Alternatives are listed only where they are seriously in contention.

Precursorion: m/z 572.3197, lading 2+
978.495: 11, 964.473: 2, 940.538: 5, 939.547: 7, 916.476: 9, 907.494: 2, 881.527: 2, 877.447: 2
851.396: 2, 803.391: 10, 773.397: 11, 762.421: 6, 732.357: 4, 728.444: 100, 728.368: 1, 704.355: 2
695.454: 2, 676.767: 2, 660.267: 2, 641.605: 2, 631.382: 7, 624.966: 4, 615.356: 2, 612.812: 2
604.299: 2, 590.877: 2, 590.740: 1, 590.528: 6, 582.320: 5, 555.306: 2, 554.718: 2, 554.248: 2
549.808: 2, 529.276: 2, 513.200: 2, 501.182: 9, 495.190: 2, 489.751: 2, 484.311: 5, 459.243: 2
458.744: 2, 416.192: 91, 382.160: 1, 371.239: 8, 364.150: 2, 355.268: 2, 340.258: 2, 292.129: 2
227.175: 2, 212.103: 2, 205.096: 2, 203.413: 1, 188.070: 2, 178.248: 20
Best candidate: RITPFLPNW 99%
Mods: none
Molecular formula: C56H82N14O12
Precursor mass error: +1.0 ppm
Backbone bonds with an ion: 4 of 8
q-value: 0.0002
Protein's organism: Homo sapiens
Measured neutral mass: 1142.625 Da
Fragment assignments: 205.096 y1+, 416.192 y3+, 529.276 y4+, 773.397 y6+, 371.239 b3+, 615.356 b5+, 728.444 b6+, 939.547 b8+, 212.103 int. PN

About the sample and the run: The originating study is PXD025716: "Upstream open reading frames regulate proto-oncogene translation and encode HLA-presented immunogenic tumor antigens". The sample under study is from Homo sapiens. Conditions of this sample: material: CD34-enriched hematopoietic progenitor cells from mobilized blood; clinical group: benign (no hematological malignancy); extract: HLA class I peptides (W6/32 immunoaffinity); method: nano-LC-MS/MS, Orbitrap Fusion Lumos, CID, positive. These are peptides measured without any protease digest. Fragment ions were generated by CID.